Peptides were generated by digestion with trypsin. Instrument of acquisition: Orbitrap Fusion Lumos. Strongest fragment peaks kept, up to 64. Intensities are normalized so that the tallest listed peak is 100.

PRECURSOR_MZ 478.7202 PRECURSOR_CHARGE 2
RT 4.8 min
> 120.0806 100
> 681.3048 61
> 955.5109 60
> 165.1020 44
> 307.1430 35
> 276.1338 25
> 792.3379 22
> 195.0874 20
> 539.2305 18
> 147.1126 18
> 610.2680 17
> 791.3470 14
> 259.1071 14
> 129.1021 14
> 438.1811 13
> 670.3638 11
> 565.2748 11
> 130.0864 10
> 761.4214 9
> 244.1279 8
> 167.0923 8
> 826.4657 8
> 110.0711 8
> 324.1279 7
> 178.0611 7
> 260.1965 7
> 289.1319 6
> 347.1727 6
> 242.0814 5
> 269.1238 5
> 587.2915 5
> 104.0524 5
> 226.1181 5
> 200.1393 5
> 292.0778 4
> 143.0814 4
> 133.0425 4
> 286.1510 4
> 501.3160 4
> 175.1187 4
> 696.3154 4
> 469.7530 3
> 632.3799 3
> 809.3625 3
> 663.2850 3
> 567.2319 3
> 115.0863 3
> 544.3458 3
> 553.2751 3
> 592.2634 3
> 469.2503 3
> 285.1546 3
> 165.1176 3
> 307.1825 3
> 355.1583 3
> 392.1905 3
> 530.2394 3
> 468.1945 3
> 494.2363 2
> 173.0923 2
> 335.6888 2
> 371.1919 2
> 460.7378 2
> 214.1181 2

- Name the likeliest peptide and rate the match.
  FQAATMC(+57.02)K
Match probability: 0.99

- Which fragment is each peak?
  104.0524	imm(M)
115.0863	int(AA-CO)
120.0806	imm(F)
129.1021	y1-H2O
130.0864	y1-NH3
133.0425	imm(C(cam))
143.0814	int(AA)
147.1126	y1
173.0923	int(AT)
226.1181	int(AAT-H2O)
244.1279	int(AAT)
259.1071	b2-NH3
276.1338	b2
289.1319	y2-H2O
292.0778	int(MC(+57.02))
307.1430	y2
347.1727	b3
438.1811	y3
539.2305	y4
592.2634	y5-H2O
610.2680	y5
681.3048	y6
791.3470	y7-H2O
792.3379	y7-NH3
809.3625	y7
Looks chimeric with: GHEVAAMLK (2+), giving b2 195.0874, y2 260.1965, b3 324.1279, b5 494.2363, b6 565.2748, y6 632.3799, b7 696.3154, y7 761.4214